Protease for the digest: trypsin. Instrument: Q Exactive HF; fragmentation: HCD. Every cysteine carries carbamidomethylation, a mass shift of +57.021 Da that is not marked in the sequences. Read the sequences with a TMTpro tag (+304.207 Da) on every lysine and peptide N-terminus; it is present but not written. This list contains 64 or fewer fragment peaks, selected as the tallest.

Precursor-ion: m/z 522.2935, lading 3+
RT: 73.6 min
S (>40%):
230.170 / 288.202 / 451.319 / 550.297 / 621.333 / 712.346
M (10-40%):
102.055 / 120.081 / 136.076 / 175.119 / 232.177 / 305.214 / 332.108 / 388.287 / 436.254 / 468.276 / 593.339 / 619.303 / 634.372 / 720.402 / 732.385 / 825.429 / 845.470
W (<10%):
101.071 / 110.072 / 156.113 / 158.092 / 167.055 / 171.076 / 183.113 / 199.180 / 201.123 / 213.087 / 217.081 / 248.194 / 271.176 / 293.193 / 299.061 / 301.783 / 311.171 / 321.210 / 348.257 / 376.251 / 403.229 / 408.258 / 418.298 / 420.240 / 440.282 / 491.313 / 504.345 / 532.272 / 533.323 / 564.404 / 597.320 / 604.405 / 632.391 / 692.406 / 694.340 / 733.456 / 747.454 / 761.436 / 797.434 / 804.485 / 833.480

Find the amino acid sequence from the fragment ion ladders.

The precursor ion at m/z 522.2935 carries charge 3+, so its neutral mass is 1563.859 Da.

Start at 19.018 (water plus a proton) and follow the y series from the C-terminus:
y1 175.119: +156.101 = R
y2 288.202: +113.083 = L/I
y3 403.229: +115.027 = D
y4 532.272: +129.043 = E
y5 619.303: +87.031 = S
y6 732.385: +113.082 = L/I
y7 845.470: +113.085 = L/I
Remainder from the last y ion to MH+: 719.40 = a gap of unknown composition

b series, N-terminal end first, starting from the mass of a proton (1.007):
b1 436.254: +435.247 = M with the terminal +304.21
b2 550.297: +114.043 = N
b3 621.333: +71.036 = A
b4 720.402: +99.069 = V
b5 833.480: +113.078 = L/I

Peptide: MNAVLLSEDIR | calculated mass: 1563.862 Da. The mass differences alone cannot distinguish L from I.

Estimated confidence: confident
Ions assigned: y2 288.202; b3 621.333; b2 550.297; whole tag 305.214; b4 720.402; y5 619.303; y1 175.119; y6 732.385; y7 845.470; a3 593.339; b1 436.254; Imm-E 102.055; SED internal 332.108; LS internal 201.123; y1-NH3 158.092; y2-NH3 271.176; b5 833.480; a4 692.406; y3 403.229; y4 532.272; SE internal 217.081; a1 408.258; LS-H2O internal 183.113